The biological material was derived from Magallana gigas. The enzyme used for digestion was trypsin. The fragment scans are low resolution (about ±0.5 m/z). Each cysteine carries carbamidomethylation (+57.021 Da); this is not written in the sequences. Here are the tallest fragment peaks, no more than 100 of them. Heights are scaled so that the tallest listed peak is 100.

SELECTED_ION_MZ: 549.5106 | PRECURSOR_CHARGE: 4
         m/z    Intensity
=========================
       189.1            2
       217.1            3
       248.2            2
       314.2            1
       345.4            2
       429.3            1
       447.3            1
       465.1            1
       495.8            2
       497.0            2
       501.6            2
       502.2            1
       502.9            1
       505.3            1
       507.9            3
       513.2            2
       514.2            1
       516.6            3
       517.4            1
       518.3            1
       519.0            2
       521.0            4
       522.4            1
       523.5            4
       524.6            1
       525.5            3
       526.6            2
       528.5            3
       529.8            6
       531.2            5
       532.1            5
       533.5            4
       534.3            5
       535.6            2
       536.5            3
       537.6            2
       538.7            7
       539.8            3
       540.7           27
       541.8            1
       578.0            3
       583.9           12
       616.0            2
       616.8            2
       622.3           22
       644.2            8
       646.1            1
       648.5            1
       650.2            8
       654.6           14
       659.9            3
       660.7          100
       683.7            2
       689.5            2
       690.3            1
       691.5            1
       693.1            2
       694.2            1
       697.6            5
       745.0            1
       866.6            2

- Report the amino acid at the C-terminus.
  K (lysine).

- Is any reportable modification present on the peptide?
  Nope.

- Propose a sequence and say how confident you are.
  {"DTDDVEQTHHAKEPSKETK": "near certain, 99%"}

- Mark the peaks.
  248.2 = y2, 583.9 = y15^3, 622.3 = y16^3, 660.7 = y17^3, 217.1 = b2, 650.2 = b17^3, 654.6 = y17-18^3, 644.2 = b17-18^3

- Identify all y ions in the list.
  y2, y15, y16 and y17.

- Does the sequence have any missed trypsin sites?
  No cut occurred after K12 and K16, so the count is 2.

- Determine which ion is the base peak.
  The ion at m/z 660.7 is y17^3, corresponding to the last 17 residues (DDVEQTHHAKEPSKETK), charge 3+.